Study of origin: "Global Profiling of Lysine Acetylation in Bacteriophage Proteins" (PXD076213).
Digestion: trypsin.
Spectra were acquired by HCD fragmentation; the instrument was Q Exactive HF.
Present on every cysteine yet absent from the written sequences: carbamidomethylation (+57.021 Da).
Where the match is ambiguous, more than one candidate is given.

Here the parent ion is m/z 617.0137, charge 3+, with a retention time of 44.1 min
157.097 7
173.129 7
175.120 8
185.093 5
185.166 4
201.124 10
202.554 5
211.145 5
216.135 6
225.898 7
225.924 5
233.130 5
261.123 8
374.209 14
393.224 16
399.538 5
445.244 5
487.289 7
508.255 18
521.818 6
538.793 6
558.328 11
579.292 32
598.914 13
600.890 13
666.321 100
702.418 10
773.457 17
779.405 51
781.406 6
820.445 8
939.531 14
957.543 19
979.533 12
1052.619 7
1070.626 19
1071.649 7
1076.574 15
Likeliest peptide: SKPYLIAPSILSADFAR
Probability: 99%
Other candidates: -
PTMs: none | Formula: C86H137N21O24 | Error: +2.6 ppm | Cleavages seen: 12 of 16 | Order not shown by the fragments: S1-K2, Y4-I6, F15-A16
Peak labels:
157.097 7 b3(2+)
173.129 7 int(SI-28)
175.120 8 y1
185.093 5 int(PS)
185.166 4 ?
201.124 10 int(SI)
202.554 5 ?
211.145 5 ?
216.135 6 b2
225.898 7 ?
225.924 5 ?
233.130 5 int(PY-28)
261.123 8 int(PY)
374.209 14 int(PYL)
393.224 16 y3
399.538 5 ?
445.244 5 ?
487.289 7 int(PYLI)
508.255 18 y4
521.818 6 ?
538.793 6 y10(2+)
558.328 11 int(PYLIA)
579.292 32 y5
598.914 13 ?
600.890 13 ?
666.321 100 y6
702.418 10 b6
773.457 17 b7
779.405 51 y7
781.406 6 ?
820.445 8 ?
939.531 14 b9-18
957.543 19 b9
979.533 12 y9
1052.619 7 b10-18
1070.626 19 b10
1071.649 7 ?
1076.574 15 y10